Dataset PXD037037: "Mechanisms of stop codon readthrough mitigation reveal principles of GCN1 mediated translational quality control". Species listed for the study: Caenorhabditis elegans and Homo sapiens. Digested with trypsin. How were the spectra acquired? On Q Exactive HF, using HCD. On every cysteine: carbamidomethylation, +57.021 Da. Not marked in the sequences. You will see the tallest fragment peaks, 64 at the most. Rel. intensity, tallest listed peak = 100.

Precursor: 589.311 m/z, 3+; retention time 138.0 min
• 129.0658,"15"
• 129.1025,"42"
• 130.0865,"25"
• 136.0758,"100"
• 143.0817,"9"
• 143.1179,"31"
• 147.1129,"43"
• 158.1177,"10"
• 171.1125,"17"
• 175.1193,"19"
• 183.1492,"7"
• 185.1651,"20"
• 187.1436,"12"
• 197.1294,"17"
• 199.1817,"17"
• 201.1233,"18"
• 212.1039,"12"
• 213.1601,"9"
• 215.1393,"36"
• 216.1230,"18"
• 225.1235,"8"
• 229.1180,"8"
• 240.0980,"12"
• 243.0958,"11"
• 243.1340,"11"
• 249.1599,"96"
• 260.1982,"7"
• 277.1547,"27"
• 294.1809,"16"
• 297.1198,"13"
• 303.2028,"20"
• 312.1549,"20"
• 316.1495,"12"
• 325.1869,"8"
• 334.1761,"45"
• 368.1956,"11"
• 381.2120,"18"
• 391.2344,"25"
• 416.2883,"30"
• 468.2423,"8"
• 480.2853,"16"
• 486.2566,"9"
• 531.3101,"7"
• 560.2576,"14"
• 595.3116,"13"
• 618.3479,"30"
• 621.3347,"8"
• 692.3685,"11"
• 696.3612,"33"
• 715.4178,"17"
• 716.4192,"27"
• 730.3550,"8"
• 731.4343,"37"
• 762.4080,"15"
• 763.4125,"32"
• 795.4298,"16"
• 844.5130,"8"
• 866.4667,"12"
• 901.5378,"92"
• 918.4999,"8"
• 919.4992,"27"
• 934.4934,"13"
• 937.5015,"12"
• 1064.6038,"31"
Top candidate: GLQNM(ox)LGVAAVTDVSFK - 99%
Formula: C77H128N20O25S | Calculated monoisotopic mass: 1764.9080 Da | Bonds covered: 12 of 16 | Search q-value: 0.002 | Specificity: one end was not made by the enzyme
Annotation: VSF internal = 334.1761, y1 = 147.1129, y1-18 = 129.1025, y6 = 696.3612, a2 = 143.1179, y9-18 = 919.4992, y2-17 = 277.1547, y1-17 = 130.0865, y3 = 381.2120, b2 = 171.1125, y2 = 294.1809, y4 = 480.2853, y7 = 795.4298, b5 = 560.2576, y5 = 595.3116, y9 = 937.5015, y8 = 866.4667, VTD internal = 316.1495, b7 = 730.3550